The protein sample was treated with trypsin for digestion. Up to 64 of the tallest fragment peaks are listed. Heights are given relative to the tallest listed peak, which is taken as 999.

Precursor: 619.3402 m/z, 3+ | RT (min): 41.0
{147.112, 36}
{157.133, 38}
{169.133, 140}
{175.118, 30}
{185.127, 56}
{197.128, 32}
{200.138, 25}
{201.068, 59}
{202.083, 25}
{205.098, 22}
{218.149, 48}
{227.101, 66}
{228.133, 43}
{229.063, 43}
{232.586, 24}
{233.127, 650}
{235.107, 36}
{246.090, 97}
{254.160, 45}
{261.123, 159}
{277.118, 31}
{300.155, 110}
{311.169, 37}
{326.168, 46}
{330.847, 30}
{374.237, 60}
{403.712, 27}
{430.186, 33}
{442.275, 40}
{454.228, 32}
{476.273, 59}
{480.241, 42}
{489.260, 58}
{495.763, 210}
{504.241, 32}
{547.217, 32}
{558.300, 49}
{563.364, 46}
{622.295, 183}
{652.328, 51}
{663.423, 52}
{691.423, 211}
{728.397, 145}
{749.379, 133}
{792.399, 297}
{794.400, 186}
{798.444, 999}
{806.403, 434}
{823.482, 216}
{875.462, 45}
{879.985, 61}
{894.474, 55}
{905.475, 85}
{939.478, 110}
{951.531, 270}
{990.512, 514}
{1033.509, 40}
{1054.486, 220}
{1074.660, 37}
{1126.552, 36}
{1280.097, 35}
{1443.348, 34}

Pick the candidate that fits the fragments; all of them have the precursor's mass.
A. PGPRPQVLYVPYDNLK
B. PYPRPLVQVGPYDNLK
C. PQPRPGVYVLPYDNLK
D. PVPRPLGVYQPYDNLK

Choice B, PYPRPLVQVGPYDNLK. Matches (b and y ions) = 6 for A, 14 for B, 6 for C and 7 for D.

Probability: 99%
Identified fragments:
147.11,y1+
200.14,internal-VQ-CO
228.13,internal-VQ
233.13,a2+
254.16,internal-PR
261.12,b2+
374.24,y3+
403.71,y7++
476.27,b8++
489.26,y4+
558.30,y10-NH3++
563.36,internal-PRPLV
652.33,y5+
691.42,internal-PRPLVQ
749.38,y6+
798.44,y14++
806.40,y7+
823.48,b7+
879.99,y15++
905.48,y8+
951.53,b8+